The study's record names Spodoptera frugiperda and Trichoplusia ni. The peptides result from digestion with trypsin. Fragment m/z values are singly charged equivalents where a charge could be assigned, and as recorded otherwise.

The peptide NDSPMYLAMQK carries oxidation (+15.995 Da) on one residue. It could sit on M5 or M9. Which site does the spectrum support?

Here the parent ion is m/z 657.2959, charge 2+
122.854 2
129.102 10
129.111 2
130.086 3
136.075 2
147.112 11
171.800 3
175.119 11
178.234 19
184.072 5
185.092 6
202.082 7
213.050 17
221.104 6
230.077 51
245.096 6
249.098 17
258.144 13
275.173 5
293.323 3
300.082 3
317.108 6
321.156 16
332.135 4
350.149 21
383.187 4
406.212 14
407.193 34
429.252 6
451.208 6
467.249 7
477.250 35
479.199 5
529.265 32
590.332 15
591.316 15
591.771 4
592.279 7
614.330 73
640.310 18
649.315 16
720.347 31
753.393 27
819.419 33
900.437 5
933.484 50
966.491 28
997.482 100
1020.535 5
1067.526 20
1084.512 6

Evidence: y4+ at 477.250, y5+ at 590.332 and y6+ at 753.393. Fits M5. Does not fit M9. Site assignment: M5 (NDSPM[+15.9949]YLAMQK).

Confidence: very strong, 99%
Fragment annotation:
147.112  y1+
275.173  y2+
406.212  y3+
477.250  y4+
590.332  y5+
753.393  y6+
900.437  y7+
997.482  y8+
1084.512  y9+
230.077  b2+
317.108  b3+
129.102  y1-H2O+
130.086  y1-NH3+
258.144  y2-NH3+
933.484  y8-CH4SO+
591.771  y10-NH3++
213.050  b2-NH3+
300.082  b3-NH3+
202.082  a2+
592.279  int. PM[+15.9949]YLA
136.075  Imm-Y